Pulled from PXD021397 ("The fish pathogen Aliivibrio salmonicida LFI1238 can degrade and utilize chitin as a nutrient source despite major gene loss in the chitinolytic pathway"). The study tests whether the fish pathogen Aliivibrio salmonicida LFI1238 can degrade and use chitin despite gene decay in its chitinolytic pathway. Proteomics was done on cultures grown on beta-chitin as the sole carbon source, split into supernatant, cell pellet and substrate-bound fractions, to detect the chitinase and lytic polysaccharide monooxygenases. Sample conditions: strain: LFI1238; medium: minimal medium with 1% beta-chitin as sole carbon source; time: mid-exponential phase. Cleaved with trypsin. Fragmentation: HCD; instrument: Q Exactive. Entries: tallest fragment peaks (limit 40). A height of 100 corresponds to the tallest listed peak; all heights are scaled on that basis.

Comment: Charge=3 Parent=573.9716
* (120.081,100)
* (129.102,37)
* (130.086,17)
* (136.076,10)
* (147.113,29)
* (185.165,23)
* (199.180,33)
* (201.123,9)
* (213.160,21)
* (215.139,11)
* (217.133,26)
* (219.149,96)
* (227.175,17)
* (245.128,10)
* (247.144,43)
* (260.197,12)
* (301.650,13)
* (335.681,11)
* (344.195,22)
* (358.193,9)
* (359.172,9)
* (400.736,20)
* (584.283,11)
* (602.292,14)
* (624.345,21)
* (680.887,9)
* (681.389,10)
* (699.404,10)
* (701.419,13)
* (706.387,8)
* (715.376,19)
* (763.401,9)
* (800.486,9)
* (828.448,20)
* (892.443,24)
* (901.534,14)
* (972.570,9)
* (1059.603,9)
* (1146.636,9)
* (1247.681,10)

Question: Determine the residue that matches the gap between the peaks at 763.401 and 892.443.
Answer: Taking the difference yields 129.042, in agreement with glutamate (E), residue mass 129.043.

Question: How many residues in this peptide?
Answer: 14 residues.

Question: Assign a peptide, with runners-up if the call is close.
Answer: PFNKDIIEEM(+15.99)NLLK (99%)

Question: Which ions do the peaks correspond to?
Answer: 120.081 Imm-F, 129.102 y1-H2O, 130.086 y1-NH3, 147.113 y1, 217.133 a2, 245.128 b2, 260.197 y2, 301.650 b5²⁺, 358.193 b6²⁺, 359.172 b3, 584.283 b5-H2O, 602.292 b5, 699.404 y6-CH4SO, 715.376 b6, 763.401 y6, 828.448 y7-CH4SO, 892.443 y7
Likely interfering peptide: FVLLTSSATVKPLSEK, 3+, precursor 574.00. Ions: 247.144 b2, 701.419 y6, 800.486 y7, 901.534 y8, 972.570 y9, 1059.603 y10, 1146.636 y11, 1247.681 y12